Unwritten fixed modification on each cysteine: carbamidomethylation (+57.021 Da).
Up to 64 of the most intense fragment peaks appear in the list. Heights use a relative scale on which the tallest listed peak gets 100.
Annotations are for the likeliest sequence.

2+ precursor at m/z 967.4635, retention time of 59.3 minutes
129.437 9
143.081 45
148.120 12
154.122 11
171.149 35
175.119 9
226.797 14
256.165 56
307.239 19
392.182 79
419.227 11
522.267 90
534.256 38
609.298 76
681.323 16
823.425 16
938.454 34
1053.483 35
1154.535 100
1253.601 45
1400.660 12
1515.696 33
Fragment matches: 175.119 = y1, 522.267 = y4, 609.298 = y5, 823.425 = y7, 938.454 = y8, 1053.483 = y9, 1154.535 = y10, 1253.601 = y11, 1400.660 = y12, 1515.696 = y13, 143.081 = b1, 256.165 = b2, 419.227 = b3, 534.256 = b4, 681.323 = b5, 392.182 = internal LYD
Candidate: [Carbamyl]-VLYDFVTDDTISPYSR - very likely, 90%
Error: +1.0 ppm; From protein: Sphingolipid delta(4)-desaturase DES1 (Degs1, O09005); Protein positions: 296-311; Organism: Mus musculus; Neutral mass: 1932.912 Da

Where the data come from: Source species: Mus musculus. Recorded for this sample: strain: NIH3T3; material: cell lysate; extract: biotinylated 20(S)-hydroxycholesterol probe pulldown. Digestion of the proteins employed trypsin. Fragmentation by HCD.